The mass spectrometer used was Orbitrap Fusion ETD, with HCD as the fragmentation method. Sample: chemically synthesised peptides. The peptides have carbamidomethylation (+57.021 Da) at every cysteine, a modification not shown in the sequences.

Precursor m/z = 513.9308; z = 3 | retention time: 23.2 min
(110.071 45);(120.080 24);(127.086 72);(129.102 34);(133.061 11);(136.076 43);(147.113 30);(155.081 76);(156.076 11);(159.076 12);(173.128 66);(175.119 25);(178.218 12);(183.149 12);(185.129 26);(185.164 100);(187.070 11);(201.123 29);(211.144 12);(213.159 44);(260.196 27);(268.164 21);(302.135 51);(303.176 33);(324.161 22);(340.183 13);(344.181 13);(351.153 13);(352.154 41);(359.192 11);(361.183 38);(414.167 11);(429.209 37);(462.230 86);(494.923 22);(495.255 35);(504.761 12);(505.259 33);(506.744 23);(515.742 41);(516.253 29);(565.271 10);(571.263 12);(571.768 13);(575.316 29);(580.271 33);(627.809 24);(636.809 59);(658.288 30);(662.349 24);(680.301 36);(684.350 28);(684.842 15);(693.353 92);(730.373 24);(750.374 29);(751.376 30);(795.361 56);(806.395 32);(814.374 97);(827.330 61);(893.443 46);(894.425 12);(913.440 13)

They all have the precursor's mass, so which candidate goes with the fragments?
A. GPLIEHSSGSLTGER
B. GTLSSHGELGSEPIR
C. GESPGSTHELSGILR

A fits best.

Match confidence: 99%
Annotation: 110.071 imm. H | 127.086 a2 | 155.081 b2 | 175.119 y1 | 268.164 b3 | 359.192 internal GSLT | 361.183 y3 | 462.230 y4 | 494.923 y14+++ | 495.255 y14+++ isotope | 506.744 y10-H2O++ | 515.742 y10++ | 571.263 y11-H2O++ | 571.768 y11-H2O++ isotope | 575.316 y5 | 580.271 y11++ | 627.809 y12-H2O++ | 636.809 y12++ | 662.349 y6 | 684.350 y13-H2O++ | 684.842 y13-NH3++ | 693.353 y13++ | 806.395 y8 | 893.443 y9